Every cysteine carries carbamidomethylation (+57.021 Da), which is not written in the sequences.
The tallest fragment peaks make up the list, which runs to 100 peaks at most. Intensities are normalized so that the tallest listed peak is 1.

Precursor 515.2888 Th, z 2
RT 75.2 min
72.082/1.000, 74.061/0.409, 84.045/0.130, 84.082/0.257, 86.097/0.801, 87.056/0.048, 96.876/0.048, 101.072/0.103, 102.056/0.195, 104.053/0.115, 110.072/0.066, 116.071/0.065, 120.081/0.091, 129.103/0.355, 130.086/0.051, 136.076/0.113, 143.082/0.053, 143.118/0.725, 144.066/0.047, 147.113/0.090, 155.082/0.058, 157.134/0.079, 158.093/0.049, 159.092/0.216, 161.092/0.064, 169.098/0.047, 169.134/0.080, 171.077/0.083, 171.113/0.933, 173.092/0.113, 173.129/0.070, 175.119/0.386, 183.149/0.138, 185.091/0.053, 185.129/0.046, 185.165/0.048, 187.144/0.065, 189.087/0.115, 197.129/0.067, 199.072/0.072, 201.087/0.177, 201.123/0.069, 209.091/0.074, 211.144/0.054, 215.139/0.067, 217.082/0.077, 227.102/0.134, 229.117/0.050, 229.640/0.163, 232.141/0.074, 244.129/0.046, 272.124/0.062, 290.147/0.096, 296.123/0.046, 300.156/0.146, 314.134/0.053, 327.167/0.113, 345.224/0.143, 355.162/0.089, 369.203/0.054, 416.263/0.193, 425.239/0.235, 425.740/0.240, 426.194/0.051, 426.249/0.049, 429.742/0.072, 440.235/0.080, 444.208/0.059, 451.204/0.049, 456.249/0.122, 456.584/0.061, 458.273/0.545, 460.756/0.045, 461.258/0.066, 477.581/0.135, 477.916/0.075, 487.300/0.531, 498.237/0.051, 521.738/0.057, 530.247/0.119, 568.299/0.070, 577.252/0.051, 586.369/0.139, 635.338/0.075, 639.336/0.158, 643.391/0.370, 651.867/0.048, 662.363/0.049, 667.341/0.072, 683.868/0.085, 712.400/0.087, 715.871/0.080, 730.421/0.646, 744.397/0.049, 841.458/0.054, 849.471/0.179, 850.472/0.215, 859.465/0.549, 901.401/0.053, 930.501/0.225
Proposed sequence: VAESGVAAGIR, probability 99%
Mods: none
Mass error: +1.5 ppm
Observed mass: 1028.563 Da
Termini: one end was not made by the enzyme
Order not fixed by the main ion series: G9-I10
Assignments: 72.08 (imm. V), 84.05 (imm. E-H2O), 86.10 (imm. L/I), 102.06 (imm. E), 143.08 (int AA), 143.12 (a2), 158.09 (y1-NH3), 171.11 (b2), 173.09 (int AE-CO), 175.12 (y1), 189.09 (int ES-CO), 199.07 (int ES-H2O), 201.09 (int AE), 217.08 (int ES), 244.13 (int SGV), 300.16 (b3), 345.22 (y3), 416.26 (y4), 444.21 (b5), 487.30 (y5), 586.37 (y6), 643.39 (y7), 667.34 (b8-H2O), 730.42 (y8), 841.46 (y9-H2O), 859.47 (y9), 930.50 (y10)

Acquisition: The study examines how naturally resistant marine Synechococcus cyanobacteria resist infection by specialist and generalist cyanophages, and whether resistance acts outside the cell (blocking entry) or inside it (arrest during infection). Proteomics was run on cyanobacterial cultures infected with cyanophages, plus an uninfected culture. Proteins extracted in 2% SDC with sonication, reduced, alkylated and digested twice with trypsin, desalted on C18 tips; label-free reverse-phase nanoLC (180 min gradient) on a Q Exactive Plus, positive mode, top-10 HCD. The sample: organism: Synechococcus; treatment: cyanophage infection. The proteins were cleaved with trypsin. The fragmentation method was HCD.